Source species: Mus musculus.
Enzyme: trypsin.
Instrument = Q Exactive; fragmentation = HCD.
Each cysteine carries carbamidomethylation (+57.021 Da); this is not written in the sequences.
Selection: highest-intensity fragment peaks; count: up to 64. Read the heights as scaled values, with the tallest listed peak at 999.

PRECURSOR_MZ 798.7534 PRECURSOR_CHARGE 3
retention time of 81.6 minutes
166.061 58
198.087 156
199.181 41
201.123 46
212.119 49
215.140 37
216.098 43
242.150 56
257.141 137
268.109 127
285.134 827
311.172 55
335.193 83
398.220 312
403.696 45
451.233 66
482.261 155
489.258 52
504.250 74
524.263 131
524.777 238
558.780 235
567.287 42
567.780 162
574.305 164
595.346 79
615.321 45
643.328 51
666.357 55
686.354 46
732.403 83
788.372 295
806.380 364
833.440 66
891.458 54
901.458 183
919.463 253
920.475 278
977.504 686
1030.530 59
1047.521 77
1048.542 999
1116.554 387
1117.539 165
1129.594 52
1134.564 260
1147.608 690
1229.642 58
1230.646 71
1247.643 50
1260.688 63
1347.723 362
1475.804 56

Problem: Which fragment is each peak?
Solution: 335.193 = y3 | 482.261 = y4 | 595.346 = y5 | 732.403 = y6 | 833.440 = y7 | 920.475 = y8 | 977.504 = y9 | 489.258 = y9(2+) | 1048.542 = y10 | 524.777 = y10(2+) | 1147.608 = y11 | 574.305 = y11(2+) | 1260.688 = y12 | 1347.723 = y13 | 1475.804 = y14 | 285.134 = b2 | 398.220 = b3 | 806.380 = b7 | 403.696 = b7(2+) | 919.463 = b8 | 1047.521 = b9 | 524.263 = b9(2+) | 1134.564 = b10 | 567.780 = b10(2+) | 1247.643 = b11 | 1030.530 = b19(2+) | 1129.594 = y11-H2O | 788.372 = b7-H2O | 901.458 = b8-H2O | 451.233 = b8-H2O(2+) | 1116.554 = b10-H2O | 1117.539 = b10-NH3 | 558.780 = b10-H2O(2+) | 1229.642 = b11-H2O | 615.321 = b11-H2O(2+) | 891.458 = b17-H2O(2+) | 257.141 = a2 | 198.087 = internal-QS-H2O | 201.123 = internal-SI | 215.140 = internal-TI | 216.098 = internal-QS | 242.150 = internal-IQ | 1230.646 = b11-H2O iso1

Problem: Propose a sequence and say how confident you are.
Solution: FHLGSYTIQSIVAGSTHLFSTK [almost certain]